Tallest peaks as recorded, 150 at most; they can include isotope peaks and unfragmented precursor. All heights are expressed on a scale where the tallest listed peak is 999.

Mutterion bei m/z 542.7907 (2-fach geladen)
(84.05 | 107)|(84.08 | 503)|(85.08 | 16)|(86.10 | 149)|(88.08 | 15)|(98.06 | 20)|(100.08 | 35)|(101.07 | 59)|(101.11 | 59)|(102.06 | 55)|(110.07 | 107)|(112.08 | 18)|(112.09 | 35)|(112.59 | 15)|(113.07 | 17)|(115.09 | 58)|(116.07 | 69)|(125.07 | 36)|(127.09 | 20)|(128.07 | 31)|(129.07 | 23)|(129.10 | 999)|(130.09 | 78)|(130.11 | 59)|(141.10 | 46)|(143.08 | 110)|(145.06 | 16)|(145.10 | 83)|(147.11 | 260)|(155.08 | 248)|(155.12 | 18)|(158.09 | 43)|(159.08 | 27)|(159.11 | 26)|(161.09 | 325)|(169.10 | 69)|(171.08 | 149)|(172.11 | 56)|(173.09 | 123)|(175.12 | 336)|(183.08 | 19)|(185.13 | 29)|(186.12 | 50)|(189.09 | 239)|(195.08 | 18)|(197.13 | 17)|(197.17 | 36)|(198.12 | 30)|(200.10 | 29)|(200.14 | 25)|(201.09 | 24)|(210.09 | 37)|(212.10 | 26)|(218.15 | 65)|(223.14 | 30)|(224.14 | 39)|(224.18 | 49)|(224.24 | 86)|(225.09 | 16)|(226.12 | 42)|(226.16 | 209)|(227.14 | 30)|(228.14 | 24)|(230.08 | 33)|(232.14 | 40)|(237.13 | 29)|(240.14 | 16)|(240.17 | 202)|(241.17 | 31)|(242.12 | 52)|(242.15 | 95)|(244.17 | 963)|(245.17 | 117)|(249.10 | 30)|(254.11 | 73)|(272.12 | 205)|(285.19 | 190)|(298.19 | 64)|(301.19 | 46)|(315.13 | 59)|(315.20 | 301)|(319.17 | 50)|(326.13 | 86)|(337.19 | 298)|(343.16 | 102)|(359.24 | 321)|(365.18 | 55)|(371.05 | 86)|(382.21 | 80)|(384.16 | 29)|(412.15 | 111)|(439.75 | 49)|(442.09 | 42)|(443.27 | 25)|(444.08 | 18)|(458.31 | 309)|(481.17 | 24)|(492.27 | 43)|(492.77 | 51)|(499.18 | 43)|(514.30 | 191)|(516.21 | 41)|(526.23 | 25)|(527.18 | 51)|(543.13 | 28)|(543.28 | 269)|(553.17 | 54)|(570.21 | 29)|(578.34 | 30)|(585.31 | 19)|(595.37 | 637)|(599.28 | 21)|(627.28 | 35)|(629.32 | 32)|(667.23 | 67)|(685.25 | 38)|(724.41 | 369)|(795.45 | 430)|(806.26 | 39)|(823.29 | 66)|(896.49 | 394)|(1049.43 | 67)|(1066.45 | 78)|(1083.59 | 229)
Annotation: 175.12 -> y1 +R | 359.24 -> y3 +AI | 458.31 -> y4 +V | 595.37 -> y5 +H | 298.19 -> y5^2 | 724.41 -> y6 +E | 795.45 -> y7 +A | 896.49 -> y8 +T | 492.27 -> y9^2 +S | 189.09 -> b2 +TS | 627.28 -> b6 | 158.09 -> y1-NH3 | 578.34 -> y5-NH3 | 439.75 -> y8-H2O^2 | 171.08 -> b2-H2O | 272.12 -> b3-H2O | 343.16 -> b4-H2O | 161.09 -> a2 | 599.28 -> a6 | 84.05 -> imm(E-H2O) | 86.10 -> imm(L/I) | 102.06 -> imm(E) | 110.07 -> imm(H) | 112.09 -> imm(R-NH3) | 492.77 -> y9^2 isotope
Likeliest peptide: TSTAEHVAIR (almost certain)
Modified residues: none | Error: -0.4 ppm | Share of listed intensity explained: 35% | Bond coverage: 8 of 9 | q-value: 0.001 | From protein: TPR repeat-containing protein associated with Hsp90 (TAH1, P25638) | Peptide ends: one end was not made by the enzyme | Residues the ladder does not order: A8-I9

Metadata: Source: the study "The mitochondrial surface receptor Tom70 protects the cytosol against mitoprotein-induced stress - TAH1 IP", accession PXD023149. The sample analysed here came from Saccharomyces cerevisiae. Sample details: material: cell lysate; extract: GFP-Trap immunoprecipitate. Proteins were subjected to digestion with trypsin. Measurements were performed with Q Exactive HF as the instrument. Fragments with a clear isotope pattern were recalculated as singly charged ions.